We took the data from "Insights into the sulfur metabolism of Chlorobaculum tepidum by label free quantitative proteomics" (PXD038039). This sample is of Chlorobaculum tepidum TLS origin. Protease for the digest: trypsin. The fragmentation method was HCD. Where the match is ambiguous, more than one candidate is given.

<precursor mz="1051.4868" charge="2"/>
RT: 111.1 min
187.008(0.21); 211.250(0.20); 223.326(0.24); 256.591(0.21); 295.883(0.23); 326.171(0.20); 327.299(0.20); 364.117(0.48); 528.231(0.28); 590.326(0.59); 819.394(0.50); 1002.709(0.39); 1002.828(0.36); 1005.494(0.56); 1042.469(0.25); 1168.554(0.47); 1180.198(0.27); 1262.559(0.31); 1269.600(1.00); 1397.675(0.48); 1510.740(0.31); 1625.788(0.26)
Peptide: TM[Oxidation]DLDLQTYSVGGDSTINR [99%]
Mods: oxidation on M2
Elemental formula: C86H140N24O35S
Source protein: Phosphofructokinase (pfk-1, Q8KC23)
Position in protein: 132-150
Measured neutral mass: 2100.959 Da
Assigned peaks:
- 590.326: y5
- 819.394: y8
- 1005.494: y10
- 1168.554: y11
- 1269.600: y12
- 1397.675: y13
- 1510.740: y14
- 1625.788: y15
- 364.117: b3
- 528.231: b5-64
- 1042.469: p-18^2